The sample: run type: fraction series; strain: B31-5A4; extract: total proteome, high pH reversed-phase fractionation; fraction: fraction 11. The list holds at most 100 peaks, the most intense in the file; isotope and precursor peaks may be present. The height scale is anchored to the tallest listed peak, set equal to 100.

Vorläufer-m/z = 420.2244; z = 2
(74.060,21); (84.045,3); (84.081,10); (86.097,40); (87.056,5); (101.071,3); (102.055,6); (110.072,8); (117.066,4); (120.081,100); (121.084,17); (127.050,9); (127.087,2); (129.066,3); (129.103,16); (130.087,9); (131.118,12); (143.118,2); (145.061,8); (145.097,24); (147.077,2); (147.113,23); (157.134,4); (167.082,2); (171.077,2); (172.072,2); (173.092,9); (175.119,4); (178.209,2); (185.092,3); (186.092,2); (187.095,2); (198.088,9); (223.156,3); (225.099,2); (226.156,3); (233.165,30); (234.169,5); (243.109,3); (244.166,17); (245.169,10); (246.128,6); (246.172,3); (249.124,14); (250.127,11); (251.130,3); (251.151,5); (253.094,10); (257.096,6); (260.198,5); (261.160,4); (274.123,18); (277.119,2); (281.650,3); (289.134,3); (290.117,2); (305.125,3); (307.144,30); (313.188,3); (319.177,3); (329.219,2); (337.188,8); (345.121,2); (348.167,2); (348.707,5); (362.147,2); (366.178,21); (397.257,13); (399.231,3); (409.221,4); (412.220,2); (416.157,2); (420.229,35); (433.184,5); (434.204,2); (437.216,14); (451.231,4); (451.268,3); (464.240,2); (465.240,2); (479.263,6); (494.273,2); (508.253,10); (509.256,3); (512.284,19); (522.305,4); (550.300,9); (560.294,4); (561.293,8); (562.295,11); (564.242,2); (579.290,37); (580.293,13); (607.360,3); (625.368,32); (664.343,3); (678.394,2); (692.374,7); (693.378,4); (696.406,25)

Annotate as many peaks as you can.
F immonium	120.081
L/I immonium	86.097
prec(2+)	420.229
y2	307.144
y1	147.113
F immonium iso1	121.084
y1-H2O	129.103
K-NH3 immonium	84.081
y1-NH3	130.087
y2-H2O	289.134
y2-NH3	290.117

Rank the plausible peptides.
KSFGIC[Carbamidomethyl]K
Confidence: very likely

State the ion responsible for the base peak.
Ion: F immonium. m/z: 120.081. Corresponds to the immonium ion of phenylalanine.

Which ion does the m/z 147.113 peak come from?
The signal at m/z 147.113 is annotated y1: the last residue (K), charge 1+.

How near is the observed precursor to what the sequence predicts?
From the calculated m/z, 420.2258, an error of -3.4 ppm follows.

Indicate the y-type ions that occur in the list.
y1 and y2.